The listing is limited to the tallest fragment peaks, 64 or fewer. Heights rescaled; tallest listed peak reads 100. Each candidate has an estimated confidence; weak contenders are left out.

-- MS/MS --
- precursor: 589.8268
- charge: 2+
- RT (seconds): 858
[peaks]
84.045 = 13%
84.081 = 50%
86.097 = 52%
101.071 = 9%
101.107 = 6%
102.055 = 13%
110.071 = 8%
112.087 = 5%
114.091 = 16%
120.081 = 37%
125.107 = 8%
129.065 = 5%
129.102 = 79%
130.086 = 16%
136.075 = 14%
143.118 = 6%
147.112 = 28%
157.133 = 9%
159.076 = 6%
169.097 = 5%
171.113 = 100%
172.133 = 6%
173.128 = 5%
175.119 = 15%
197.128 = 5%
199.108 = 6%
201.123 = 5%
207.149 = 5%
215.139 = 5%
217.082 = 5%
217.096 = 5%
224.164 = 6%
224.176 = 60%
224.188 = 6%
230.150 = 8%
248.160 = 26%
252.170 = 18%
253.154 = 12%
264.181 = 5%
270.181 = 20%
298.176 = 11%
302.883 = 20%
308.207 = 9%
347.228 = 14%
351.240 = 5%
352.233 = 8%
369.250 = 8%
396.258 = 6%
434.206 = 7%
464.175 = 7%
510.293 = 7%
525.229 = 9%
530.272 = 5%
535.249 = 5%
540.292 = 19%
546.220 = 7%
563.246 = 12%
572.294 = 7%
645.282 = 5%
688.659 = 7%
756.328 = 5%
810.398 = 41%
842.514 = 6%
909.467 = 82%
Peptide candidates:
1) VK(ac)VGNEYVTK - moderate, 80%
2) (ac)-VKVGNEYVTK - very weak, 15%
The site of the modification is ambiguous.
Measured neutral mass: 1177.639 Da
Fragment matches (top candidate): 147.112 is y1; 248.160 is y2; 347.228 is y3; 510.293 is y4; 810.398 is y7; 909.467 is y8; 540.292 is y9^2; 270.181 is b2; 369.250 is b3; 129.102 is y1-18; 130.086 is y1-17; 230.150 is y2-18; 252.170 is b2-18; 253.154 is b2-17; 351.240 is b3-18; 464.175 is GNEY internal; 84.045 is imm E-18; 84.081 is imm K-17; 101.107 is imm K; 102.055 is imm E; 136.075 is imm Y; 143.118 is imm K(ac)

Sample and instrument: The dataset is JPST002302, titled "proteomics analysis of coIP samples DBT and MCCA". Sampled organism(s): Mus musculus. The sample: treatment: IgG control pull-down. Digestion was done with trypsin. Instrument = Q Exactive; fragmentation = HCD.